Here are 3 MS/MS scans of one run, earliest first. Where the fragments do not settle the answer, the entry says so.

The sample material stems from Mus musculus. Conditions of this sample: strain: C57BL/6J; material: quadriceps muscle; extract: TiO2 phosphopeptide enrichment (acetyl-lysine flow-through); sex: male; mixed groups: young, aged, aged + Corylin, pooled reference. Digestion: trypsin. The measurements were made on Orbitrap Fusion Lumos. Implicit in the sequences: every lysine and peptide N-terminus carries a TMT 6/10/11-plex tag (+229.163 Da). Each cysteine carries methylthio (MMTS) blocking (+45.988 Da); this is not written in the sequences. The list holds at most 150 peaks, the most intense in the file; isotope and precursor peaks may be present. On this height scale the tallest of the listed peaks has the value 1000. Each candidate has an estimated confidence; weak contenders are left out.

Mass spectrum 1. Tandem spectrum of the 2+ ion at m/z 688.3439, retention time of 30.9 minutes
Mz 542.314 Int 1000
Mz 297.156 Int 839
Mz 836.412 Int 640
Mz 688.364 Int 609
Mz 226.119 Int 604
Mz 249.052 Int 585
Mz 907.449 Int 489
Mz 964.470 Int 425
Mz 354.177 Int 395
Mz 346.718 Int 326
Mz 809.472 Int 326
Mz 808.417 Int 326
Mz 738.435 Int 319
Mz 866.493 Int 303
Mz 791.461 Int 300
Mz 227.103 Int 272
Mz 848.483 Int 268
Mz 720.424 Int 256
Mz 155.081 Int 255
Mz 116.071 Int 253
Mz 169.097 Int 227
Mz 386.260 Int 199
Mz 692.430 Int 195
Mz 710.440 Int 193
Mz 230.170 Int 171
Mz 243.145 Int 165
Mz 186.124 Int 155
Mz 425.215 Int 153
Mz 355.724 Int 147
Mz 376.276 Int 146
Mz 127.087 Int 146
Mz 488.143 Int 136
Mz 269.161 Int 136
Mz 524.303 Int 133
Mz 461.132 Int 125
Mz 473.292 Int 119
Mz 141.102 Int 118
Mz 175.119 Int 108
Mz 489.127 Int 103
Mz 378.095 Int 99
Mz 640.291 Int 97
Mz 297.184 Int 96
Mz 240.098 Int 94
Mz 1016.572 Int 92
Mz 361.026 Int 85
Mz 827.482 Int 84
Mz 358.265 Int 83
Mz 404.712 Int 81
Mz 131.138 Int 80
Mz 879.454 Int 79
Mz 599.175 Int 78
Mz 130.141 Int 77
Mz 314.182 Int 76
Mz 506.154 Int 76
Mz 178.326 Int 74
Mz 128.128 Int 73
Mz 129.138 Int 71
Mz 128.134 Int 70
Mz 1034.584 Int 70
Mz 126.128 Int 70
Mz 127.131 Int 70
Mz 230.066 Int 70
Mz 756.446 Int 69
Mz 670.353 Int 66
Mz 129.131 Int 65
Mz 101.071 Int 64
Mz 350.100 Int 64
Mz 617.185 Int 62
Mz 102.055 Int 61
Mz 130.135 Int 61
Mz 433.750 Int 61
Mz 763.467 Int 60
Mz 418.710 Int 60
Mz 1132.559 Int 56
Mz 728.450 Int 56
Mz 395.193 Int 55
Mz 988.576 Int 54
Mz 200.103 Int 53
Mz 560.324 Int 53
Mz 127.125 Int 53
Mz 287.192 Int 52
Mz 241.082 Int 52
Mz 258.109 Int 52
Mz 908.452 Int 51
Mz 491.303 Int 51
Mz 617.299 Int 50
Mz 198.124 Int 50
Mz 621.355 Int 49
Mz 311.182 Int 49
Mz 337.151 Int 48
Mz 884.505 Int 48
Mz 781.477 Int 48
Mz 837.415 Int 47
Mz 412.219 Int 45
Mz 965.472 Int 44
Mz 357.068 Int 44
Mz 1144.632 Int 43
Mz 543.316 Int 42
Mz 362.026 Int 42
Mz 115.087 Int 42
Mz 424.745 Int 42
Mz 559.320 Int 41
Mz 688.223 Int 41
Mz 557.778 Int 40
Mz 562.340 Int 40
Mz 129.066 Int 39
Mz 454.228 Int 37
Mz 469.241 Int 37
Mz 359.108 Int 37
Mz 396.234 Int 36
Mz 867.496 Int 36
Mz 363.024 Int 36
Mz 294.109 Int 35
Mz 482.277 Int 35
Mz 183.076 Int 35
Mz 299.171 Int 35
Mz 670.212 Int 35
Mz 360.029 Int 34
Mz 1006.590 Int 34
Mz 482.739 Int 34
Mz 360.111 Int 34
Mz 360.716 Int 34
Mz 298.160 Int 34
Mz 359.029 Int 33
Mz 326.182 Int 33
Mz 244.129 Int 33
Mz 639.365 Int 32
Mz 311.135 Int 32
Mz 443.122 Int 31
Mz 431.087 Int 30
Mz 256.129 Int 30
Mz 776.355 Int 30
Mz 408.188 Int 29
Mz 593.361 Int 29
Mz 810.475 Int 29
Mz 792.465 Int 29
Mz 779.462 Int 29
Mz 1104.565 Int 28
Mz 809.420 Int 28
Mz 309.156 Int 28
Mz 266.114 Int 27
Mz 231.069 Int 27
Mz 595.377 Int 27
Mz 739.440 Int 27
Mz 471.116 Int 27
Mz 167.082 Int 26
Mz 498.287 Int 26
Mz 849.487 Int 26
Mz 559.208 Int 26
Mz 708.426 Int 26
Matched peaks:
mz,ion
542.314,b4-H3PO4
297.156,y3-H2O
836.412,b6
226.119,y2-H2O
907.449,b7
964.470,b8
354.177,internal GPAQ
809.472,b7-H3PO4
808.417,a6
738.435,b6-H3PO4
866.493,b8-H3PO4
227.103,y2-NH3
116.071,y1
386.260,b2
230.170,cleaved tag
473.292,b3
640.291,b4
358.265,a2
131.138,reporter
879.454,a7
130.141,reporter
128.128,reporter
129.138,reporter
128.134,reporter
1034.584,b10-H3PO4
126.128,reporter
127.131,reporter
129.131,reporter
101.071,immonium Q
130.135,reporter
1132.559,b10
395.193,y4-NH3
127.125,reporter
287.192,b1
908.452,b7 iso1
837.415,b6 iso1
412.219,y4
965.472,b8 iso1
543.316,b4-H3PO4 iso1
469.241,y5
867.496,b8-H3PO4 iso1
298.160,y3-H2O iso1
244.129,y2
810.475,b7-H3PO4 iso1
1104.565,a10
809.420,a6 iso1
739.440,b6-H3PO4 iso1
Putative IDs: {"GVSS[Phospho]PVAGPAQP": "secure, 99%"}

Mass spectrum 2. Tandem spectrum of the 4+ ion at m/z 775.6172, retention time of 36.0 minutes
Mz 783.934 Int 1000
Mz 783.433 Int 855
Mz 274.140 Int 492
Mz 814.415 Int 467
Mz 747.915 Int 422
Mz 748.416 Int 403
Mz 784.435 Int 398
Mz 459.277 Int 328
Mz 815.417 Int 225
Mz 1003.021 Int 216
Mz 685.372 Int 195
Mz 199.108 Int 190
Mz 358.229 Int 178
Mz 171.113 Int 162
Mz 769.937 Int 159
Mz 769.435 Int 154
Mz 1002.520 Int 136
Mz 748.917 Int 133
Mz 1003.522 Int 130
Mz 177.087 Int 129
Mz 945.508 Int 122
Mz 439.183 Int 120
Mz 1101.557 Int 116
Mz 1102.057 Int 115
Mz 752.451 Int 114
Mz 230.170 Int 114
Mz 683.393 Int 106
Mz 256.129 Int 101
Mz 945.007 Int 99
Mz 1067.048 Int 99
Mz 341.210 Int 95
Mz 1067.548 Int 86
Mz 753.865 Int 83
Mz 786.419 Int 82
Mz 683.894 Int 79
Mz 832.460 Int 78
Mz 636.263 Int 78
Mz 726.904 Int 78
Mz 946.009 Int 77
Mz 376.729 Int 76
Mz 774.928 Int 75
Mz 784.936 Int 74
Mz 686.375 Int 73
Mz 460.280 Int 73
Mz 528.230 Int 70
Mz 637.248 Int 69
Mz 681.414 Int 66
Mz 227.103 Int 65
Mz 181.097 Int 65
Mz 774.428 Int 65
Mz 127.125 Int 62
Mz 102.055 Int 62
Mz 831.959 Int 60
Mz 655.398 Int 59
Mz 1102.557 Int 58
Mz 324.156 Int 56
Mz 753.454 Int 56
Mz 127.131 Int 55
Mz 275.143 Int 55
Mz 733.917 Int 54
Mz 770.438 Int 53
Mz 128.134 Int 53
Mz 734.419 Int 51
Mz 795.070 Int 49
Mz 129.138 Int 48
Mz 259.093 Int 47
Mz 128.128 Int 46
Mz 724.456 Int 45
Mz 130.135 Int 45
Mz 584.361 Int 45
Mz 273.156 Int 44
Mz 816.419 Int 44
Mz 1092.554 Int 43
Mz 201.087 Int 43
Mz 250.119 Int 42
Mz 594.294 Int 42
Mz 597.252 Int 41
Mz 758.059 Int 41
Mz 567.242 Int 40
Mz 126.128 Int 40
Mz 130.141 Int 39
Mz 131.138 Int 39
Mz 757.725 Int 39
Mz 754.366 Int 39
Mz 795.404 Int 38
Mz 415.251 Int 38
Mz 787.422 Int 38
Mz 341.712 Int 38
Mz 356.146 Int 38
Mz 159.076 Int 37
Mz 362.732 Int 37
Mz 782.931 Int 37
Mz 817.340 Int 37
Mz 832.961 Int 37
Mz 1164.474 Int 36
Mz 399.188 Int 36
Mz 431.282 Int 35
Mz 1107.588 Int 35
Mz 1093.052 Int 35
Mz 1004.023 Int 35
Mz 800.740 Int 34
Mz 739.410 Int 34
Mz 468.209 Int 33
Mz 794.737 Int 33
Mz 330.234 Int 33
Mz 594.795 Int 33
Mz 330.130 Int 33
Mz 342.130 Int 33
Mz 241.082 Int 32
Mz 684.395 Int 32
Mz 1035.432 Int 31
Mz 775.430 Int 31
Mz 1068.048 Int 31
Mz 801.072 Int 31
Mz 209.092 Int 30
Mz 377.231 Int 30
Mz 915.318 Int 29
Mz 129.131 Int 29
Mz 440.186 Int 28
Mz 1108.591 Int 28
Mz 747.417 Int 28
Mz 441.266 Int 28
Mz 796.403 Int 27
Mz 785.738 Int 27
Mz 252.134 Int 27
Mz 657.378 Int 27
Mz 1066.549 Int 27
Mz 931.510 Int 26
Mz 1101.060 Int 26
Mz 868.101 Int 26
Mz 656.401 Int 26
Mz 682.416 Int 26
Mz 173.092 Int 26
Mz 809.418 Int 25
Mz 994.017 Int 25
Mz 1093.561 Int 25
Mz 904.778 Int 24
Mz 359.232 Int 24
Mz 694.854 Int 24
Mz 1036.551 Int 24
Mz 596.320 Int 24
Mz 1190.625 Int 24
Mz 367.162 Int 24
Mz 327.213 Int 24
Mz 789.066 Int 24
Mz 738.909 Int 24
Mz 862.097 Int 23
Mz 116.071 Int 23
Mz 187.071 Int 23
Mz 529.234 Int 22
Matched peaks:
mz,ion
783.934,b10²⁺ iso1
783.433,b10²⁺
274.140,y3
814.415,b5
747.915,b9²⁺
748.416,b9²⁺ iso1
784.435,b10²⁺ iso2
459.277,b2
815.417,b5 iso1
1003.021,b14²⁺ iso1
685.372,b4
199.108,internal TP
358.229,b1
171.113,internal TP-CO
1002.520,b14²⁺
748.917,b9²⁺ iso2
1003.522,b14²⁺ iso2
177.087,y2
945.508,b13²⁺ iso1
439.183,internal PPED
752.451,internal PPKEA
230.170,cleaved tag
683.393,b8²⁺
256.129,y3-H2O
945.007,b13²⁺
786.419,a5
683.894,b8²⁺ iso1
832.460,b11²⁺ iso1
946.009,b13²⁺ iso2
784.936,b10²⁺ iso3
686.375,b4 iso1
460.280,b2 iso1
528.230,internal PTAEE
681.414,internal EPPK
227.103,internal PE
181.097,internal TP-H2O
127.125,reporter
102.055,immonium E
831.959,b11²⁺
655.398,internal PKEA
324.156,internal EPP
753.454,internal PPKEA iso1
127.131,reporter
275.143,y3 iso1
128.134,reporter
129.138,reporter
259.093,internal EE
128.128,reporter
130.135,reporter
584.361,internal PKE
816.419,b5 iso2
201.087,internal EA
567.242,internal PPEDQ
126.128,reporter
130.141,reporter
131.138,reporter
787.422,a5 iso1
356.146,internal PEE
159.076,y2-H2O
832.961,b11²⁺ iso2
399.188,internal PTAE
431.282,a2
1004.023,b14²⁺ iso3
739.410,b9-H2O²⁺ iso1
330.234,a1
330.130,internal AEE
342.130,internal PED
241.082,internal EE-H2O
684.395,b8²⁺ iso2
209.092,internal PE-H2O
129.131,reporter
440.186,internal PPED iso1
441.266,b2-H2O
657.378,a4
1066.549,b15²⁺
1101.060,b16-H3PO4²⁺
656.401,internal PKEA iso1
682.416,internal EPPK iso1
173.092,internal TA
994.017,b14-NH3²⁺
359.232,b1 iso1
738.909,b9-H2O²⁺
529.234,internal PTAEE iso1
Putative IDs: {"QTPEEPPKEAPPEDQS[Phospho]PTAEEPTG": "probable, 95%"}

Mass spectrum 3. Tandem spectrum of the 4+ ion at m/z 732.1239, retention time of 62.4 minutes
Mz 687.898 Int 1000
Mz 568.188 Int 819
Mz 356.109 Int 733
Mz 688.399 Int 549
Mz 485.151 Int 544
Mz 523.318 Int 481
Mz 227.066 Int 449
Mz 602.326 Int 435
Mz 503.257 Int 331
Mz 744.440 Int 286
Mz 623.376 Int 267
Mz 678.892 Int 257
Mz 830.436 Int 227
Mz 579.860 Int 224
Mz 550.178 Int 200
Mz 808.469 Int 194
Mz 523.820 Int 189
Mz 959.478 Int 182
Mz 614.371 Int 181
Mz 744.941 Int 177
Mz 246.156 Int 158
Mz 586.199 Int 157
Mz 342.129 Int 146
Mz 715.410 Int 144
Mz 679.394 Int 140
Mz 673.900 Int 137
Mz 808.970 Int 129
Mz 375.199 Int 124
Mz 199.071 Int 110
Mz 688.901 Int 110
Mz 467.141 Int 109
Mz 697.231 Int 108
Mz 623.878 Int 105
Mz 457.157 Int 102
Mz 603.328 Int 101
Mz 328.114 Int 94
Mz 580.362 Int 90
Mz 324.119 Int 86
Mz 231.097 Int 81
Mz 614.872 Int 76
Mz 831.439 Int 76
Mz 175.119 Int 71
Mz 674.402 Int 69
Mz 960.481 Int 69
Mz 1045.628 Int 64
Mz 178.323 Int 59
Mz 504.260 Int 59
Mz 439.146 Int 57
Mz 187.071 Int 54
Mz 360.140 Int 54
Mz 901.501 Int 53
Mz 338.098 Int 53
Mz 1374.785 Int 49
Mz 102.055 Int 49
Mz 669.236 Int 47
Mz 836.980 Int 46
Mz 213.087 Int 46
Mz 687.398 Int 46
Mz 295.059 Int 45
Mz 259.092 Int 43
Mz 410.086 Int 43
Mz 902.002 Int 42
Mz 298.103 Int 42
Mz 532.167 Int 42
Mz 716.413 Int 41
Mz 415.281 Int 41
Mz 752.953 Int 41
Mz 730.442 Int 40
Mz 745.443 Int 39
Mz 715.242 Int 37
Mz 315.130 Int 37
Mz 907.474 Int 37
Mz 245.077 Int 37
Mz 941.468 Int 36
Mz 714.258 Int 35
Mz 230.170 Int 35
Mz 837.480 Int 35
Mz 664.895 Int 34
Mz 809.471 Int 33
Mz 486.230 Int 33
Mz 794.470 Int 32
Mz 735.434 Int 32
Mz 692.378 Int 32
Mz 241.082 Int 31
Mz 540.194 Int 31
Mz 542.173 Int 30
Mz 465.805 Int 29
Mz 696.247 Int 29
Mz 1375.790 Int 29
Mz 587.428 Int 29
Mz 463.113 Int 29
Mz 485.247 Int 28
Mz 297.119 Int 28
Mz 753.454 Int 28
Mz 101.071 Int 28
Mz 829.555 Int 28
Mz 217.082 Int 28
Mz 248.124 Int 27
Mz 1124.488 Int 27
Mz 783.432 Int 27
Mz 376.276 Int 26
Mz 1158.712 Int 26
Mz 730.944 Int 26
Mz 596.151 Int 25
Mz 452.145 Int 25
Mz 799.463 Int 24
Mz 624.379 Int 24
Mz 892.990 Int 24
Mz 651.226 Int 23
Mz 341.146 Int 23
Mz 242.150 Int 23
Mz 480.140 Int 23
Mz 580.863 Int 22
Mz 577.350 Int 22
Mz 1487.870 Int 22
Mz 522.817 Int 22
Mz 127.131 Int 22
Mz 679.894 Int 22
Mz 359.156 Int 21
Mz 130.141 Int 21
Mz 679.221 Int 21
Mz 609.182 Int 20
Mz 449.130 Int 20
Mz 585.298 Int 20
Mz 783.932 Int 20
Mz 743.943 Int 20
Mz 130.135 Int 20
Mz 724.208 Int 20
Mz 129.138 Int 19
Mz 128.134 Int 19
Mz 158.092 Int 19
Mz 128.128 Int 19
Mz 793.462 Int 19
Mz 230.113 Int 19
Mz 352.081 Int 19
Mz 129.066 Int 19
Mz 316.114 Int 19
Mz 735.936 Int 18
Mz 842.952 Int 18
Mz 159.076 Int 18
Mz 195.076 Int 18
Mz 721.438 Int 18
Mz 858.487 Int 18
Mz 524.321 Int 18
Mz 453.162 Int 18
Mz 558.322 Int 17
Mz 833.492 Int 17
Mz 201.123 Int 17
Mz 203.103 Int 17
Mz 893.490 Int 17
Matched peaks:
mz,ion
523.318,b5²⁺
579.860,b6²⁺
523.820,b5²⁺ iso1
246.156,y2
580.362,b6²⁺ iso1
175.119,y1
1045.628,b5
102.055,immonium E
415.281,b3²⁺
230.170,cleaved tag
465.805,b4²⁺
587.428,b1
101.071,immonium Q
829.555,b3
1158.712,b6
580.863,b6²⁺ iso2
127.131,reporter
130.141,reporter
130.135,reporter
129.138,reporter
128.134,reporter
158.092,y1-NH3
128.128,reporter
524.321,b5²⁺ iso2
Putative IDs: {"KLETDLTQLQSEVEDACRDAR via the M+1 peak": "uncertain, 55%", "KLETDLTQLQ[Deamidated]SEVEDACRDAR": "outside chance, 10%", "KLETDLTQ[Deamidated]LQSEVEDACRDAR": "outside chance, 10%", "other": "outside chance, 25%"}
A deamidated peptide is hard to tell from a heavier isotope of the unmodified one.